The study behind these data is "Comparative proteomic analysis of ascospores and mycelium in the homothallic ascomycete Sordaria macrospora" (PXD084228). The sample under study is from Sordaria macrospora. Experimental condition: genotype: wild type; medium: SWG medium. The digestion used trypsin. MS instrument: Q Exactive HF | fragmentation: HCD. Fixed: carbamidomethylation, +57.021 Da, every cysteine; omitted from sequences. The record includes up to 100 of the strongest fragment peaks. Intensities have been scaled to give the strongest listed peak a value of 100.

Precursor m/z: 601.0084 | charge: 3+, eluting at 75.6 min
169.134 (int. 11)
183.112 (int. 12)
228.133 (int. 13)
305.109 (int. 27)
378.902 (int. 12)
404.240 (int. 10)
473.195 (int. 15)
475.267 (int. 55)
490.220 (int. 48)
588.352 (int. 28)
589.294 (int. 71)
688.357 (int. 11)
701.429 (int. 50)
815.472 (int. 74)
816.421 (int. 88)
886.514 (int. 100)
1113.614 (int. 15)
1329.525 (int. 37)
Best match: [-17.0265]-QIIHLINAVGAVVNNDK (0.99)
Chemical formula: C80H133N23O24; Precursor error: +7.8 ppm; Bond coverage: 9 of 16; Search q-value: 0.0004; Protein match: Alpha-1,4 glucan phosphorylase (SMACR_09126, A0A8S8ZGG3); Position in protein: 673-689; Observed mass: 1800.003 Da; Residues whose order the peaks leave open: Q1-H4, G10-A11, N14-K17
Ion assignments:
y(4) 490.220
y(5) 589.294
y(6) 688.357
y(8) 816.421
b(4) 475.267
b(5) 588.352
b(6) 701.429
b(7) 815.472
b(8) 886.514
y(4)-17 473.195
internal-IN 228.133